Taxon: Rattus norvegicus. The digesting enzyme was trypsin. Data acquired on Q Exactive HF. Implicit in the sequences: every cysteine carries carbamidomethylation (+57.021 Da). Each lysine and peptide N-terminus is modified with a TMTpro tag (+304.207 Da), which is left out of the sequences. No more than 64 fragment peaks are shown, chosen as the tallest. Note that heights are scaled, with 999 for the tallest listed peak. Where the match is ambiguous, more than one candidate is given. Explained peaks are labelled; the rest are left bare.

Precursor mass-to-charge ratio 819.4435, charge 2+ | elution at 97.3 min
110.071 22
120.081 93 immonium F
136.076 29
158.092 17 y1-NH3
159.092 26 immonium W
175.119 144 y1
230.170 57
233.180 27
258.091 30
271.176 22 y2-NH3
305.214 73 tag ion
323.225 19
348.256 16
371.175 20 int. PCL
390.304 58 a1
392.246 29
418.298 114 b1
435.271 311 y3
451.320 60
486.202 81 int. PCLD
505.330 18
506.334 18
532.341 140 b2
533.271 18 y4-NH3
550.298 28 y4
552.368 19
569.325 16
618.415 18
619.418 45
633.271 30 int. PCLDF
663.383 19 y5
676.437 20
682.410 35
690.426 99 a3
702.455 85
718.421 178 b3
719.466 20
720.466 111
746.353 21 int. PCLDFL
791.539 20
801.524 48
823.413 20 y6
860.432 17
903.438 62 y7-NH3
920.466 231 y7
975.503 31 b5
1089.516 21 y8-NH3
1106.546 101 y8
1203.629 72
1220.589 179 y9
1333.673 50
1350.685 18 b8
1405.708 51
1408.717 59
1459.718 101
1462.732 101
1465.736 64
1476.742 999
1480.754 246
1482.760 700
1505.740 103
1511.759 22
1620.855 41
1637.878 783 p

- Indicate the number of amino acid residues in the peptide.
  Peptide length = 10 residues.

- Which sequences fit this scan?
  * LNWPCLDFLR	99%